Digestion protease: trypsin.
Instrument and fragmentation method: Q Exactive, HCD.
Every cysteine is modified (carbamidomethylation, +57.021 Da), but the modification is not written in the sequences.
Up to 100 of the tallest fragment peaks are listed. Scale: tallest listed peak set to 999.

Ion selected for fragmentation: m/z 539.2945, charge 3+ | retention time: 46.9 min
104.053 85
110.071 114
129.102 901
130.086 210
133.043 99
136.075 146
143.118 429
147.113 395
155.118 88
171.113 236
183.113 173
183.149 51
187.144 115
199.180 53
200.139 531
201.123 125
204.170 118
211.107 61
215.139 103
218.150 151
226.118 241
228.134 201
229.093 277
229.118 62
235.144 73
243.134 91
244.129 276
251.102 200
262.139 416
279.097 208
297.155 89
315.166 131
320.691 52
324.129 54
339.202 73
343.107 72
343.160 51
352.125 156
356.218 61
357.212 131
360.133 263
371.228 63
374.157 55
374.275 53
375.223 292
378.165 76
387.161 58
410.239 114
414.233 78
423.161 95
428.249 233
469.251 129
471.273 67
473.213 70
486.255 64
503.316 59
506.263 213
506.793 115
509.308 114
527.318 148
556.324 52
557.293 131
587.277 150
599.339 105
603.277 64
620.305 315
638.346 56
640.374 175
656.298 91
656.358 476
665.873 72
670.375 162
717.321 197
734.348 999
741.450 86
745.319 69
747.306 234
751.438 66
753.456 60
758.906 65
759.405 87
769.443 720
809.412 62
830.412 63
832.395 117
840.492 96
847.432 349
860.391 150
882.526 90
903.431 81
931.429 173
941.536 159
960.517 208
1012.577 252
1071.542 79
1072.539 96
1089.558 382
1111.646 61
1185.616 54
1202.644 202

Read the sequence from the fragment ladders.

At charge 3+, a precursor m/z of 539.2945 gives a neutral mass of 1614.862 Da.

Here is the y series, read from the C-terminus and starting from water plus a proton (19.018):
y1 147.113: +128.095 = K
y2 262.139: +115.026 = D
y3 375.223: +113.084 = L/I
y4 506.263: +131.040 = M
y5 620.305: +114.042 = N
y6 734.348: +114.043 = N
y7 847.432: +113.084 = L/I
y8 960.517: +113.085 = L/I
y9 1089.558: +129.041 = possibly E
y10 1202.644: +113.086 = L/I
Spacing between the final y ion and MH+: 413.22 = a stretch of undetermined residues

b series (read from the N-terminus; start 1.007, a proton):
b2 171.113: +170.106 = a gap (could be A + V, or G + L/I, in either order)
b4 414.233: +243.120 = a gap (could be D + K, or G + W, or R + S, in either order)
b5 527.318: +113.085 = L/I
b6 656.358: +129.040 = possibly E
b7 769.443: +113.085 = L/I
b8 882.526: +113.083 = L/I

The steps fix [170.106 Da][243.120 Da]L[129.040 Da]LLNNMLDK, where a mass stands for residues that they leave open. Leu and Ile weigh the same, so both are written L.

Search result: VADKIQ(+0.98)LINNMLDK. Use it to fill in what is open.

Gap 170.106 -> VA (170.106)
Gap 243.120 -> DK (243.122)
Gap 129.040 -> Q(+0.98) (129.043)
The whole peptide comes to 1614.865 Da, against 1614.862 measured.

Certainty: confident, 99%
Fragment annotation: 104.053 [Imm-M]; 129.102 [y1-H2O]; 130.086 [y1-NH3]; 143.118 [a2]; 147.113 [y1]; 171.113 [b2]; 200.139 [int(IN-CO)]; 201.123 [int(LD-CO)]; 215.139 [int(IQ(+0.98)-CO)]; 228.134 [int(IN)]; 229.093 [int(NN)]; 229.118 [int(LD)]; 243.134 [int(IQ(+0.98))]; 244.129 [y2-H2O]; 262.139 [y2]; 315.166 [int(ADK)]; 356.218 [int(IQ(+0.98)L)]; 357.212 [y3-H2O]; 360.133 [int(NNM)]; 371.228 [int(KIQ(+0.98))]; 375.223 [y3]; 414.233 [b4]; 428.249 [int(ADKI)]; 486.255 [int(DKIQ(+0.98))]; 506.263 [y4]; 509.308 [b5-H2O]; 527.318 [b5]; 603.277 [y5-NH3]; 620.305 [y5]; 638.346 [b6-H2O]; 656.358 [b6]; 665.873 [y11²⁺]; 717.321 [y6-NH3]; 734.348 [y6]; 741.450 [a7]; 751.438 [b7-H2O]; 758.906 [y13²⁺]; 759.405 [y13²⁺ 13C]; 769.443 [b7]; 830.412 [y7-NH3]; 847.432 [y7]; 882.526 [b8]; 960.517 [y8]; 1071.542 [y9-H2O]; 1072.539 [y9-NH3]; 1089.558 [y9]; 1185.616 [y10-NH3]; 1202.644 [y10]